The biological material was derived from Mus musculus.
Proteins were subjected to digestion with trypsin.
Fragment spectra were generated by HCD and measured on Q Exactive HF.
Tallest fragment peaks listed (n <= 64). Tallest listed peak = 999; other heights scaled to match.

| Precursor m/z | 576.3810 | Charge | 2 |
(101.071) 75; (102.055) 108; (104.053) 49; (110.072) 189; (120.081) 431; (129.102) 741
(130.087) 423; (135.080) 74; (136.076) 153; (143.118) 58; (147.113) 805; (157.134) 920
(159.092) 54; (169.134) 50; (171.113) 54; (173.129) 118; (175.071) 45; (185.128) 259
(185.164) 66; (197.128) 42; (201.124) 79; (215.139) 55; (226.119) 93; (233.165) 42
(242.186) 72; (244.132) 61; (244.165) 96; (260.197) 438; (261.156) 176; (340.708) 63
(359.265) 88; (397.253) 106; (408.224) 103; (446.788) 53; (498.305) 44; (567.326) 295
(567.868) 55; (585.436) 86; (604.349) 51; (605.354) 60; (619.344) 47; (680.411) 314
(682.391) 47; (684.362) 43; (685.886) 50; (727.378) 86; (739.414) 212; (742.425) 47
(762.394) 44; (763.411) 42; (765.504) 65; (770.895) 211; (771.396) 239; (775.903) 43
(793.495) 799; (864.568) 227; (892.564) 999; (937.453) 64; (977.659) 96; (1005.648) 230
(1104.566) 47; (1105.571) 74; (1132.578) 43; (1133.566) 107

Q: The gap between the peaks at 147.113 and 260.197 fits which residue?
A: With a residue mass of 113.084, leucine or isoleucine (L/I) matches the gap of 113.084.

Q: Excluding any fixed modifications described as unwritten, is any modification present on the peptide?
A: No.

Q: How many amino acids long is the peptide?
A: Residue count: 10.

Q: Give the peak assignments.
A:
ion	m/z
y1 +K	147.113
y2 +I	260.197
y3 +V	359.265
y5 +LL	585.436
b5	567.326
b6 +L	680.411
b6 2+	340.708
b7 +L	793.495
b7 2+	397.253
b8 +V	892.564
b8 2+	446.788
b9 +I	1005.648
y1-H2O	129.102
y1-NH3	130.087
y2-H2O	242.186
a7	765.504
a8	864.568
a9	977.659
parent-NH3 2+	567.868

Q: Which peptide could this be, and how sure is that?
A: PRVVDLLVIK
Match confidence: confident, 99%

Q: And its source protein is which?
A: NADH dehydrogenase [ubiquinone] 1 alpha subcomplex subunit 6 (Ndufa6, Q9CQZ5), residues 79 to 88.